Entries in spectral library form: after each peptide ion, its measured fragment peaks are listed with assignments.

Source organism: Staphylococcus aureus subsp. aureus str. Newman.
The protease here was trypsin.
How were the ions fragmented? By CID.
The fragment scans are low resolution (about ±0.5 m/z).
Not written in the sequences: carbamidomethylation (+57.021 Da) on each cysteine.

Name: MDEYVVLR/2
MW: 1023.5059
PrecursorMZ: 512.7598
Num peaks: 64
175.05 8 y1
201.12 5
219.14 7 a2
245.05 8
246.95 38 b2
288.20 26 y2
376.10 41 b3
377.08 6 b3 iso1
387.30 71 y3
388.38 11 y3 iso1
399.93 8
408.26 7
413.79 14
427.55 8
445.31 5
467.32 7
469.44 8
475.38 5
476.60 6
477.38 8
481.16 5
481.99 6
485.35 13
486.37 79 y4
487.34 24 y4 iso1
488.91 17
490.26 6
491.32 10
493.29 11
494.49 13
495.32 40
496.28 18
498.45 8
499.27 12
500.77 7
504.00 100 parent-H2O²⁺
504.74 12
521.21 6 b4-H2O
531.46 6
539.19 26 b4
545.32 7
553.42 9
596.58 5
610.45 11
620.28 12 b5-H2O
629.54 6
637.73 12
638.40 46 b5
645.36 6
649.45 76 y5
650.43 22 y5 iso1
702.83 7
711.80 6
724.50 7
737.37 12 b6
738.42 5 b6 iso1
741.43 11
742.49 5
778.47 84 y6
779.52 28 y6 iso1
850.53 8 b7
893.52 60 y7
894.48 23 y7 iso1
911.66 5
Confidence: 0.99

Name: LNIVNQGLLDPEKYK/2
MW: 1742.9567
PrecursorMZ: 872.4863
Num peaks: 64
341.29 6 b3
438.34 7 y3
518.29 6
641.48 8
646.56 7
648.52 5
652.77 7
664.44 100 y5
665.49 33 y5 iso1
675.44 10
682.58 7 b6
702.69 19 y12²⁺
723.52 5
738.61 5
739.68 6
742.71 4
750.70 4
759.19 24 y13²⁺
761.57 5 y6-H2O
779.43 20 y6
780.48 6 y6 iso1
804.49 7
807.32 5
808.30 4
816.35 10 y14²⁺
818.65 7
821.74 8
835.59 9 b8-NH3
836.53 8
837.64 7
842.85 4
851.54 5
852.65 7 b8
853.64 6
854.84 18
855.61 12
863.53 7
864.28 11
892.56 14 y7
948.75 8 b9-NH3
965.73 6 b9
990.61 9
1005.82 5
1062.70 23 y9
1063.70 24 b10-NH3
1064.76 8 b10-NH3 iso1
1080.73 32 b10
1081.71 13 b10 iso1
1104.71 17
1161.90 9
1162.82 5
1163.88 5
1173.76 7 y10-NH3
1174.63 4 y10-NH3 iso1
1175.77 16
1190.83 6 y10
1191.77 4 y10 iso1
1246.75 16
1287.89 5
1304.85 33 y11
1305.85 18 y11 iso1
1359.84 4
1403.91 8 y12
1405.00 6 y12 iso1
Confidence: 0.99

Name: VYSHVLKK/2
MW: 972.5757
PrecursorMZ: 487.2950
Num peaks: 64
147.03 3
235.07 20 a2
242.11 3
244.17 3
263.08 8 b2
275.21 3 y2
303.58 3
319.18 3
338.39 3
347.29 8
350.16 3 b3
356.23 17 y6²⁺
359.29 3
370.20 3
374.22 3
377.97 4
388.34 8 y3
389.14 4
412.00 3
415.31 4
416.22 4
421.35 7
423.22 3
425.32 3
427.39 4
428.72 8
437.75 33 y7²⁺
441.26 3
442.29 4
443.17 6
444.25 3
450.43 3
451.33 4
452.24 6
453.25 6
454.74 4
455.96 3
456.97 5
459.15 5
460.38 5
463.48 3
464.49 4
465.51 3
469.12 57
470.06 21
475.17 6
478.12 100 parent-H2O²⁺
478.79 10
558.39 4
565.46 3
586.31 14 b5
606.41 3
624.44 12 y5
639.45 3
676.42 3
693.53 7 y6-H2O
699.40 19 b6
711.49 70 y6
754.42 4
826.44 4
827.51 20 b7
841.39 4
845.54 9
874.51 7 y7
Confidence: 0.99

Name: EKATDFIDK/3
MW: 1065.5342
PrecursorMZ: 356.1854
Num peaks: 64
120.07 16 imm. F
129.08 7
147.12 4 y1
185.10 4
188.10 7
193.29 5
199.07 6
243.14 3
244.22 4
250.31 3
251.15 10
255.11 8
261.85 69 y4²⁺
264.06 23
265.37 4
266.35 6
267.24 3
268.05 10
270.18 6
273.13 3 b5²⁺
278.99 9
288.28 4
292.85 4
310.24 5
311.16 11 b3-H2O
319.20 10 y5²⁺
321.14 6
323.66 41
324.68 6
328.20 10
332.46 4
333.72 23
336.44 4
337.85 69 b6-H2O²⁺
339.09 22
341.16 4
342.22 4
344.15 100
345.04 4
347.02 31 b6²⁺
347.76 8
350.25 5
371.20 34
375.21 73 y3
380.10 9
383.22 4
384.49 3
385.22 18
389.45 6
394.25 18 b7-H2O²⁺
401.39 12
402.31 3
412.31 6
426.55 4
433.24 20
442.07 9
468.35 14
509.24 4
522.30 25 y4
527.24 59
535.38 3
555.51 21
637.37 3 y5
674.38 13 b6-H2O
Confidence: 0.99